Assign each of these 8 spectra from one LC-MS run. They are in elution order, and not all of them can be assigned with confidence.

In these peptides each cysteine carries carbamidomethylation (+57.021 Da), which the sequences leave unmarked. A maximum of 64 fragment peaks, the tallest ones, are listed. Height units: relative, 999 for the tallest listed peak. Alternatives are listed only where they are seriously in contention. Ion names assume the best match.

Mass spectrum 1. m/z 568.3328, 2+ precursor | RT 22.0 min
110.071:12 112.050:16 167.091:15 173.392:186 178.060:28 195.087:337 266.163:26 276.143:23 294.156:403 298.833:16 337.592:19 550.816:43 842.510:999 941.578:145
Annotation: y8 (842.510) | b3 (294.156) | b2 (195.087) | y9 (941.578) | a3 (266.163) | b3-18 (276.143) | a2 (167.091) | immonium H (110.071)
Ranked matches: {"GHVPTSVLVAR": 0.60, "another sequence or form": 0.40}

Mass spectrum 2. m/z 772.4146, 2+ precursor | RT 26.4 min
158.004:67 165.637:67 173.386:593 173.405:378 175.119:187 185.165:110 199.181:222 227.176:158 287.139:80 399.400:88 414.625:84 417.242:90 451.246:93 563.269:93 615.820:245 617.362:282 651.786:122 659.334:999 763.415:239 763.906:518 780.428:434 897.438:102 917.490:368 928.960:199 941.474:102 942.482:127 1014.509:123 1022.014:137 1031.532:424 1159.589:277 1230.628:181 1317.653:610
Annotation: y11^2 (659.334) | y11 (1317.653) | parent-17^2 (763.906) | y6 (780.428) | y8 (1031.532) | y7 (917.490) | y5 (617.362) | y9 (1159.589) | y10^2 (615.820) | parent-18^2 (763.415) | a2 (199.181) | y1 (175.119) | y10 (1230.628) | b2 (227.176) | b9 (1014.509) | y3 (417.242) | y2-17 (287.139)
Ranked matches: {"LISAQNHYSILER": 0.99}
Modifications: none
Theoretical neutral mass: 1542.8154 Da
Error: -0.5 ppm

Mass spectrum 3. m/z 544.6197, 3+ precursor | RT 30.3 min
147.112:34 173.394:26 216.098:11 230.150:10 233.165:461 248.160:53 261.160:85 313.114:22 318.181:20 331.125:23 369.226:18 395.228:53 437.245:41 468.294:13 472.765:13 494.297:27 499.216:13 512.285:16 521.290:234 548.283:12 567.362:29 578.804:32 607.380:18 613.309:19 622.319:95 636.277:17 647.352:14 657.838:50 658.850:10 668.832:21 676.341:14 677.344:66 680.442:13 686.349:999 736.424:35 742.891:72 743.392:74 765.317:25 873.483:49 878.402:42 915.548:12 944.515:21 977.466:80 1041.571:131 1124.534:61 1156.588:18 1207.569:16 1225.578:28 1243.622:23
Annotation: y13^2 (686.349) | a2 (233.165) | y9^2 (521.290) | y9 (1041.571) | y11^2 (622.319) | b2 (261.160) | y14^2 iso1 (743.392) | y14^2 (742.891) | y13-18^2 (677.344) | y2 (248.160) | y3 (395.228) | y12^2 (657.838) | y7 (873.483) | y7^2 (437.245) | y6 (736.424) | y1 (147.112) | y10^2 (578.804) | y4 (494.297) | y11 (1243.622) | internal GASD (331.125) | y8 (944.515) | b3 (318.181) | y11-18^2 (613.309) | y5 (607.380) | y9-18^2 (512.285) | internal PAHEIV (647.352) | y8^2 (472.765) | internal PAHEI (548.283) | internal GAS (216.098) | y2-18 (230.150)
Ranked matches: {"FIGASDPAHEIVFTK": 0.99}
Modifications: none
Theoretical neutral mass: 1630.8355 Da
Error: +1.1 ppm

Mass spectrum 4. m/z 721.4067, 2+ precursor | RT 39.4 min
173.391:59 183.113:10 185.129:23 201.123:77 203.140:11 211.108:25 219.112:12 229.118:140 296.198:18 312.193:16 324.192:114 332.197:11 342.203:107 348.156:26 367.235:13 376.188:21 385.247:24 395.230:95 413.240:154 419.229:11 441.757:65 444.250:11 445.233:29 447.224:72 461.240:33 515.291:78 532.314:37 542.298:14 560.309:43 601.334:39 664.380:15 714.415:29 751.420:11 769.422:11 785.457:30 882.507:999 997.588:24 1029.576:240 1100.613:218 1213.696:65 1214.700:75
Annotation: y8 (882.507) | y9 (1029.576) | y10 (1100.613) | b4 (413.240) | b2 (229.118) | b3-18 (324.192) | b3 (342.203) | b4-18 (395.230) | y9^2 (515.291) | a2 (201.123) | y11 iso1 (1214.700) | y8^2 (441.757) | y11 (1213.696) | b5 (560.309) | y5 (601.334) | a5 (532.314) | y7 (785.457) | y6 (714.415) | y4 (445.233) | b2-18 (211.108) | b9 (997.588) | a4 (385.247) | internal IA (185.129) | internal PALRPE (664.380) | b5-18 (542.298) | internal AF (219.112) | internal IAF (332.197)
Ranked matches: {"EVIAFPALRPESL": 0.99}
Modifications: none
Theoretical neutral mass: 1440.7977 Da
Error: +0.8 ppm

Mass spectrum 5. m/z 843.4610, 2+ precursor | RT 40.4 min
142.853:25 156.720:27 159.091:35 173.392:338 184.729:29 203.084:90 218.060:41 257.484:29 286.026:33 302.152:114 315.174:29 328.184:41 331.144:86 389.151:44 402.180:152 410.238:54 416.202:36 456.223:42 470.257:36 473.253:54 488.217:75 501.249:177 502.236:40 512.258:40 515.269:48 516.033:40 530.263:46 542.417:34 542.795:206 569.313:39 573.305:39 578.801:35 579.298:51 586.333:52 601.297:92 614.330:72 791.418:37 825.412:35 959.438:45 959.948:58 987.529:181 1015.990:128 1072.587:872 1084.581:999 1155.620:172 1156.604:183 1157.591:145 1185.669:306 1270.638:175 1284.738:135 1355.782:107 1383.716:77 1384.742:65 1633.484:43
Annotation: y10 (1072.587) | y11 (1185.669) | b5 (501.249) | b4 (402.180) | y12 (1284.738) | y13 (1355.782) | b3 (331.144) | b6 (614.330) | a5 (473.253) | b2 (218.060) | y7 (791.418)
Ranked matches: {"GCLAVIPALESVDTLK": 0.90}
Modifications: only the fixed ones
Theoretical neutral mass: 1684.9070 Da
Error: +0.3 ppm
Probably co-isolated: MAVLDAPPGMSVQQIK (2+, m/z 842.94): b2 (203.084) | b3 (302.152) | b5 (530.263) | b6 (601.297) | y9 (987.529) | y10 (1084.581) | y11 (1155.620) | y12 (1270.638)

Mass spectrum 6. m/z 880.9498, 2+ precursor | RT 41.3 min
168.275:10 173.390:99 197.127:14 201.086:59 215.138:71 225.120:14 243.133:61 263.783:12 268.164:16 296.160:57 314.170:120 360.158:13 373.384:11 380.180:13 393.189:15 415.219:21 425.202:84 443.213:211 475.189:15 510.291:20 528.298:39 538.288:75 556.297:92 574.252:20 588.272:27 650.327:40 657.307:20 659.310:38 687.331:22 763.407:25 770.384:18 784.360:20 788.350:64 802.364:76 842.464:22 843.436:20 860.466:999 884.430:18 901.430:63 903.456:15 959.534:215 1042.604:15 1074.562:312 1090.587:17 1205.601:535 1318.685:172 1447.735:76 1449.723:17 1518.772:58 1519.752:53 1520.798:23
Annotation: y8 (860.466) | y11 (1205.601) | y10 (1074.562) | y9 (959.534) | b4 (443.213) | y12 (1318.685) | b3 (314.170) | b5 (556.297) | b4-18 (425.202) | b7 (802.364) | y13 (1447.735) | b5-18 (538.288) | a2 (215.138) | b8 (901.430) | b2 (243.133) | internal AE (201.086) | y14 (1518.772) | b3-18 (296.160) | y6 (650.327) | y7 (763.407) | b6 (687.331) | y8-18 (842.464) | a4 (415.219) | b7-18 (784.360) | y8-17 (843.436) | internal PLG (268.164) | y3 (393.189) | b2-18 (225.120) | internal VP (197.127) | internal IMD (360.158)
Ranked matches: {"EIAEIMDVPLGTVMSR": 0.99}
Modifications: none
Theoretical neutral mass: 1759.8848 Da
Error: +0.1 ppm

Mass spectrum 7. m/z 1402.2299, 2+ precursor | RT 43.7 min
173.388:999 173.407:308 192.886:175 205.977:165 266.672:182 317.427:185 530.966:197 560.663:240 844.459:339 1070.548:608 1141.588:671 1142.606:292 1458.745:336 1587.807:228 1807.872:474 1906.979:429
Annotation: y10 (1141.588) | y9 (1070.548) | y16 (1807.872) | y17 (1906.979) | y7 (844.459) | y13 (1458.745) | y14 (1587.807)
Ranked matches: {"VQATLIDGVVGYEFGIAPEPTTEQLR": 0.90}
Modifications: none
Theoretical neutral mass: 2802.4440 Da
Error: +0.5 ppm

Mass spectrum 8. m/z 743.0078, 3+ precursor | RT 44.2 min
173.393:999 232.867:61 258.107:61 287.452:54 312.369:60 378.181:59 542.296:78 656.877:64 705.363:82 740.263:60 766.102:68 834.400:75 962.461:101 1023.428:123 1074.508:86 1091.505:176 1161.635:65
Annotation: y8 (1091.505) | b9 (1023.428) | y7 (962.461) | y5 (705.363) | y4 (542.296) | y6 (834.400)
Ranked matches: {"FADQEPMFGIEQEYTFFK": 0.90}
Modifications: none
Theoretical neutral mass: 2225.9980 Da
Error: +1.6 ppm

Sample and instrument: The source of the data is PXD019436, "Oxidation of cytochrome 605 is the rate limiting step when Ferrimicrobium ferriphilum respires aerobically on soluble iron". The analysed material came from Ferrimicrobium acidiphilum DSM 19497. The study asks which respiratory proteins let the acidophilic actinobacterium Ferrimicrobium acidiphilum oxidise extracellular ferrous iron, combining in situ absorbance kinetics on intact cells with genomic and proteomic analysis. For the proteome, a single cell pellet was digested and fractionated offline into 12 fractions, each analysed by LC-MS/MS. Sample conditions: run type: fraction series; strain: DSM 19497; material: cells; fraction: basic reverse phase fraction 11. Enzyme: trypsin. Mass spectrometer: Orbitrap Fusion. Fragmentation method: HCD.